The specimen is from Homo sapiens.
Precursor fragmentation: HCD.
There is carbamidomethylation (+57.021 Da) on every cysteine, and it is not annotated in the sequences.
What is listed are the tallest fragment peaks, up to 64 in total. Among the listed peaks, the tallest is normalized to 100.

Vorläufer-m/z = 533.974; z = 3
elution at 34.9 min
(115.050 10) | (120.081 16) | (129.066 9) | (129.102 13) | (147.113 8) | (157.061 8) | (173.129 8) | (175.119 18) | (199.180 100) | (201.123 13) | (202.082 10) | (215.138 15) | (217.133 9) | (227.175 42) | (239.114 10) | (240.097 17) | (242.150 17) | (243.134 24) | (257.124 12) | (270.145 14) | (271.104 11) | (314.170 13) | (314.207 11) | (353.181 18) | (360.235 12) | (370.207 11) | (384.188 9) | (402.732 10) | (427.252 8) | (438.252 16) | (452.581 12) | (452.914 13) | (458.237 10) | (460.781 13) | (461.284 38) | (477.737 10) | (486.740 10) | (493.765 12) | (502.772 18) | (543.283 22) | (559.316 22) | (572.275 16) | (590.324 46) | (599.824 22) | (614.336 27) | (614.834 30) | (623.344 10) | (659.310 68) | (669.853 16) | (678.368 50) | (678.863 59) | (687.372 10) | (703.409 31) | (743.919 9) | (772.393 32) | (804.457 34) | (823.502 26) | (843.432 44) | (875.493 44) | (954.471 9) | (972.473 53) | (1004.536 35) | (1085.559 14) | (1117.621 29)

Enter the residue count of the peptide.
The peptide has 14 residues.

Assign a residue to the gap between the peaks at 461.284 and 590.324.
For a gap of 129.040, the match is glutamate (E), with residue mass 129.043.

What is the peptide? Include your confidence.
LLQQLEATLETGKR (very high, 99%)

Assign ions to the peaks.
ion	m/z
y1	175.119
a2	199.180
internal TL	215.138
b2	227.175
internal LQ	242.150
internal LE	243.134
internal QQ	257.124
internal LEA	314.170
y3	360.235
internal LQQ	370.207
y7 2+	402.732
y8 2+	438.252
y4	461.284
y9-H2O 2+	493.765
y9 2+	502.772
y10 2+	559.316
y5	590.324
y11-H2O 2+	614.336
y11-NH3 2+	614.834
y11 2+	623.344
y12-H2O 2+	678.368
y12-NH3 2+	678.863
y12 2+	687.372
y6	703.409
y13 2+	743.919
y7	804.457
y8	875.493
y9	1004.536
y10	1117.621

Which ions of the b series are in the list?
b2.

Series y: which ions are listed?
y1, y3, y4, y5, y6, y7, y8, y9, y10, y11, y12 and y13.

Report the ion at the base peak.
It is a2 at m/z 199.180: the first 2 residues (LL), charge 1+, minus CO.

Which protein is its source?
N-alpha-acetyltransferase 25, NatB auxiliary subunit (NAA25, Q14CX7), residues 730 to 743.